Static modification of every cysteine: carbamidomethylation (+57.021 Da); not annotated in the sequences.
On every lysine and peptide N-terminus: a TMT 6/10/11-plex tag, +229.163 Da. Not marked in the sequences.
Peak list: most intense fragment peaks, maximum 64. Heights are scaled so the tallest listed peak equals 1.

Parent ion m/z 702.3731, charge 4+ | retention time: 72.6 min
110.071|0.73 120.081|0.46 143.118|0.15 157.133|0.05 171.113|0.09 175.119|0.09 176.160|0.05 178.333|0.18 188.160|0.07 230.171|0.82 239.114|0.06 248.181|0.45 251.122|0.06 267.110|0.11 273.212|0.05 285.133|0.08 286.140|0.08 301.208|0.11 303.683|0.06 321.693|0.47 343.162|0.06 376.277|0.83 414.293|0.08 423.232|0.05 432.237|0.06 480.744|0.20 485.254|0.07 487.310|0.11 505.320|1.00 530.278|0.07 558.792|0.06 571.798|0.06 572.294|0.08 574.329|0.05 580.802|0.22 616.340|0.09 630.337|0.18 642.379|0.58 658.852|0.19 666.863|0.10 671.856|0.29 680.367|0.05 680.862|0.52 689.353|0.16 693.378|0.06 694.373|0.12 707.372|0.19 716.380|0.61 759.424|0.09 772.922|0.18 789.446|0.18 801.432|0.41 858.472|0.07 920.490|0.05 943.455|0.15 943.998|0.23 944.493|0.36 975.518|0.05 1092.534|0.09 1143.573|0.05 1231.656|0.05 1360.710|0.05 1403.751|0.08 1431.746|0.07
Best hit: ALCDRDVTVTAIGIGDMFHEK
Confidence: 99%
Modifications: only the fixed ones | Formula: C116[13C]8H202N30[15N]2O37S2 | Calculated mass: 2805.4559 Da | Backbone bonds with an ion: 19 of 20 | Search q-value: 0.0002 | From protein: Collagen alpha-2(VI) chain (COL6A2, P12110) | Neutral mass: 2805.463 Da | Order taken from the database: G15-D16
What each peak is:
y2 505.320
y1 376.277
intact tag 230.171
imm H 110.071
b11++ 716.380
y3 642.379
b10++ 680.862
y3++ 321.693
imm F 120.081
b13++ 801.432
b16++ 13C 944.493
b10-H2O++ 671.856
b16++ 943.998
b8++ 580.802
b6++ 480.744
b11-H2O++ 707.372
y4 789.446
b9++ 630.337
b12++ 772.922
b4 689.353
int(IG-CO) 143.118
b6-NH3 943.455
y2-H2O 487.310
int(HE) 267.110
b1 301.208
y15+++ 616.340
int(IG) 171.113
y7 1092.534
b2 414.293
int(IGD) 286.140
a11 1403.751
b8-NH3++ 572.294
int(FH) 285.133
b11 1431.746
b7++ 530.278
int(HE-CO) 239.114
b8-H2O++ 571.798
int(GIGD) 343.162
b10 1360.710
b5++ 423.232
a1 273.212
y5 920.490
b3 574.329
b8-NH3 1143.573

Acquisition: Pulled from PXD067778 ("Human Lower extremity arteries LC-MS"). Taxonomy: Homo sapiens. The study screens proteins in lower extremity arteries from patients with type 2 diabetes and from non-diabetic controls to find therapeutic targets for diabetic vascular complications. Three diabetic and three control artery samples, obtained at amputation, were labelled with a 6-plex TMT and measured together in repeated injections. The sample: material: lower extremity artery. Digested with trypsin. The mass spectrometer used was TripleTOF 5600, with HCD as the fragmentation method.